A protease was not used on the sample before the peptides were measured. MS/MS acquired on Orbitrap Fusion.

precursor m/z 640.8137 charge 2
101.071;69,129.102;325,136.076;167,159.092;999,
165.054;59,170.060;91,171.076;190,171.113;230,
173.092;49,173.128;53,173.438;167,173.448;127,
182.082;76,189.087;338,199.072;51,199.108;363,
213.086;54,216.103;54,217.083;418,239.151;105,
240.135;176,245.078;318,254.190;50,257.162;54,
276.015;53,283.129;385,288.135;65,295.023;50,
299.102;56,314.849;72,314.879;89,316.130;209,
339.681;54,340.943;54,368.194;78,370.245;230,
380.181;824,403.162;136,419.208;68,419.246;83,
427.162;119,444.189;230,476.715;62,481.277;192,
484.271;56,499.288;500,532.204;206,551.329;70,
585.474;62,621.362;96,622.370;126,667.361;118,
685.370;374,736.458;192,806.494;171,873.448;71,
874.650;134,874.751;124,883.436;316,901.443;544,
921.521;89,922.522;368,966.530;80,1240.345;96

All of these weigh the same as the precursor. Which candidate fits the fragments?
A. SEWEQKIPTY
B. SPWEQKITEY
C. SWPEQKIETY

(A)
How many b and y ions match? 8 for A, 1 for B and 2 for C.

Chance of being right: 99%
Assignments:
m/z 182.082: y1
m/z 283.129: y2
m/z 380.181: y3
m/z 621.362: y5
m/z 217.083: b2
m/z 403.162: b3
m/z 532.204: b4
m/z 901.443: b7
m/z 199.072: b2-H2O
m/z 883.436: b7-H2O
m/z 189.087: a2
m/z 873.448: a7
m/z 370.245: internal QKI
m/z 444.189: internal WEQ
m/z 499.288: internal EQKI
m/z 101.071: imm Q
m/z 136.076: imm Y
m/z 159.092: imm W
Looks chimeric with: DEIDAIATKRF, 2+, precursor 639.84. Ions: b2 245.078, y4 551.329, y5 622.370, y7 806.494, y8 921.521